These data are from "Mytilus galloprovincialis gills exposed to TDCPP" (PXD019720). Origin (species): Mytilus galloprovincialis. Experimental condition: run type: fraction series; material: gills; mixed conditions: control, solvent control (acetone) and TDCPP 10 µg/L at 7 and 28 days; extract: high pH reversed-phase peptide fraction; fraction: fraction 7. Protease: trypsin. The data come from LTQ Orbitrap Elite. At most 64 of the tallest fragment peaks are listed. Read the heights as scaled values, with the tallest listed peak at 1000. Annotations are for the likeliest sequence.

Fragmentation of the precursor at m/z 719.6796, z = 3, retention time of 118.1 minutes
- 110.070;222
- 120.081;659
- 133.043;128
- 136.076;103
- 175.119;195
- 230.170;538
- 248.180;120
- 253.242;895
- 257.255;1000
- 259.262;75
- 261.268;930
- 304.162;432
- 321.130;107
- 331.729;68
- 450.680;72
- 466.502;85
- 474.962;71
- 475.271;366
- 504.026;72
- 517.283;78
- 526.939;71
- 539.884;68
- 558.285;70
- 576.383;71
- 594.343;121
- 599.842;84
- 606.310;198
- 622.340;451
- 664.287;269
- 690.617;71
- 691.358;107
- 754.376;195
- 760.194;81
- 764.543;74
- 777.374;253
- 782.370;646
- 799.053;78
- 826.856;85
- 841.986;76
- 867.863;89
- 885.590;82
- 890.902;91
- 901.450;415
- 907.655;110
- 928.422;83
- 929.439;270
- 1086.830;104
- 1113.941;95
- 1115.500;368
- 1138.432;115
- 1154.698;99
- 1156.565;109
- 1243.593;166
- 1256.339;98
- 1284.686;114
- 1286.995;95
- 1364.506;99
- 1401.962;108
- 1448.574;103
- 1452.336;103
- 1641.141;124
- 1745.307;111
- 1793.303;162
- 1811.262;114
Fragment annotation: 175.119 is y1 +R, 304.162 is y2 +E, 664.287 is y6, 777.374 is y7 +L, 1115.500 is y10 +NSH, 475.271 is b3 +(tmt)-GTS, 622.340 is b4 +F, 782.370 is b5 +C(cam), 929.439 is b6 +F, 1156.565 is b8 +IN, 1243.593 is b9 +S, 594.343 is a4, 754.376 is a5, 110.070 is immonium H, 120.081 is immonium F, 133.043 is immonium C(cam), 230.170 is tag ion
Proposed sequence: (tmt)-GTSFC(cam)FINSHLTSGDER
Match probability: 99%
Not ruled out: none
Modified residues: a TMT 6/10/11-plex tag on the N-terminus and carbamidomethylation on C5
Formula: C89[13C]4H142N25[15N]O31S
Monoisotopic mass: 2156.0160 Da
Matched intensity: 42%
Backbone bonds with an ion: 11 of 16
Organism: Mytilus galloprovincialis
Order not shown by the fragments: G1-S3, T12-D15